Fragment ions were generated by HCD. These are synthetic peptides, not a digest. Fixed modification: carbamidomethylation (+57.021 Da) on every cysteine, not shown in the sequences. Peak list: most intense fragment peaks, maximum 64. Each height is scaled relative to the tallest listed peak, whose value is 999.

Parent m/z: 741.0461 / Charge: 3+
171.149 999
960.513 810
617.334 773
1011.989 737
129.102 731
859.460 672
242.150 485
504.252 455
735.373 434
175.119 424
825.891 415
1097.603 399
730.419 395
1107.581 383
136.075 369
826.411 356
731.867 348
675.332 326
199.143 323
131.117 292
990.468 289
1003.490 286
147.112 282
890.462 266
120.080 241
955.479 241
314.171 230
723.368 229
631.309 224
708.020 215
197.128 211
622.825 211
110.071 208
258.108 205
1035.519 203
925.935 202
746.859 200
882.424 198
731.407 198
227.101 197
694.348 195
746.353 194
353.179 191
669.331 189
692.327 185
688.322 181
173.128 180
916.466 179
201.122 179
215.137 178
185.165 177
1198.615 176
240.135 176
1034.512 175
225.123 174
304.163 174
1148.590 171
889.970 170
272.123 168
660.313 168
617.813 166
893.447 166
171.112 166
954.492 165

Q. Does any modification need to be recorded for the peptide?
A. No modifications to list.

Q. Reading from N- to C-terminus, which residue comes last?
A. The residue is arginine (R).

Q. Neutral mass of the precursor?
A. Using (m/z − 1.00728) × 3, the mass is 2220.116 Da.

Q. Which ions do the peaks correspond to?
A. y1 +R (175.119) | y5 (504.252) | y6 +L (617.334) | y7 +I (730.419) | y8 +E (859.460) | y9 +T (960.513) | y10 +F (1107.581) | y11++ +H (622.825) | y15++ (889.970) | y16++ +E (954.492) | y17++ +D (1011.989) | y18+++ +V (708.020) | b2 +VV (199.143) | b3 +D (314.171) | b10++ (631.309) | b12++ +TE (746.353) | b15++ +ILN (916.466) | y17-NH3++ (1003.490) | a2 (171.149) | prec-NH3+++ (735.373) | Imm-H (110.071) | Imm-F (120.080) | Imm-Y (136.075) | b12++ iso1 (746.859)

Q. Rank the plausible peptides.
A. VVDEKYKDHFTEILNGASR
Probability: 0.99
Next best: none